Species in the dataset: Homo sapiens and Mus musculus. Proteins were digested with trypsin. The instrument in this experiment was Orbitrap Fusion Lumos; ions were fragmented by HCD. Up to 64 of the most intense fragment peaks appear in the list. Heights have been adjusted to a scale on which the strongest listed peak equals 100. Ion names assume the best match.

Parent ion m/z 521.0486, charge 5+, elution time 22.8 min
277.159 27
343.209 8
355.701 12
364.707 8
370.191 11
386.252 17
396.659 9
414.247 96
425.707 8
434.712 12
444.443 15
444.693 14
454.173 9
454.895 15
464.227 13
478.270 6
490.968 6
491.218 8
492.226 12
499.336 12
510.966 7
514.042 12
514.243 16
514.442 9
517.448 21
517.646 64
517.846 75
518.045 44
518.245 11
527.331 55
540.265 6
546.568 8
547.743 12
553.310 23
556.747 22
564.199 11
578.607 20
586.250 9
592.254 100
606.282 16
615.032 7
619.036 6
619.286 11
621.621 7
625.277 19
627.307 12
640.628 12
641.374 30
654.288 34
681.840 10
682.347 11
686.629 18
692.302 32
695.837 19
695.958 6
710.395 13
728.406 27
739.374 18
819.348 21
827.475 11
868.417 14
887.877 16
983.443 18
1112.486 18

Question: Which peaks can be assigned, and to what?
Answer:
* 553.310 = y4
* 277.159 = y4 2+
* 682.347 = y5 +E
* 739.374 = y6 +G
* 370.191 = y6 2+
* 868.417 = y7 +E
* 434.712 = y7 2+
* 983.443 = y8 +D
* 492.226 = y8 2+
* 1112.486 = y9 +E
* 556.747 = y9 2+
* 606.282 = y10 2+ +V
* 819.348 = y13 2+ +C(cam)EH
* 546.568 = y13 3+
* 887.877 = y14 2+ +H
* 592.254 = y14 3+
* 625.277 = y15 3+ +V
* 654.288 = y16 3+ +S
* 692.302 = y17 3+ +N
* 343.209 = b3 +RVS
* 414.247 = b4 +A
* 527.331 = b5 +L
* 641.374 = b6 +N
* 728.406 = b7 +S
* 364.707 = b7 2+
* 827.475 = b8 +V
* 627.307 = b11 2+ +HC(cam)E
* 695.837 = b12 2+ +H
* 464.227 = b12 3+
* 540.265 = b14 3+ +VE
* 578.607 = b15 3+ +D
* 621.621 = b16 3+ +E
* 640.628 = b17 3+ +G
* 425.707 = y7-H2O 2+
* 547.743 = y9-H2O 2+
* 710.395 = b7-H2O
* 355.701 = b7-H2O 2+
* 386.252 = a4
* 499.336 = a5
* 517.448 = p-H2O 5+
* 517.646 = p-NH3 5+
* 564.199 = int HC(cam)EH
* 517.846 = p-NH3 5+ 13C
* 518.045 = p-NH3 5+ 13C2
* 518.245 = p-NH3 5+ 13C3

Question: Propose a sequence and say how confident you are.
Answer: RVSALNSVHC(cam)EHVEDEGESRYK (99%)

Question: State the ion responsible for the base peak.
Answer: The ion observed at m/z 592.254 is y14 3+. It represents the last 14 residues (HCEHVEDEGESRYK), charge 3+.

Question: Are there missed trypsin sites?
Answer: After R1 and R20; 2 in total.

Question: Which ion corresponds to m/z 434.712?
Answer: m/z 434.712 corresponds to y7 2+, i.e. the last 7 residues (EGESRYK), charge 2+.

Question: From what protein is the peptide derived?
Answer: Acetyl-CoA carboxylase 1 (ACACA, Q13085, Homo sapiens), residues 1760 to 1781 (shared; other genes: 1).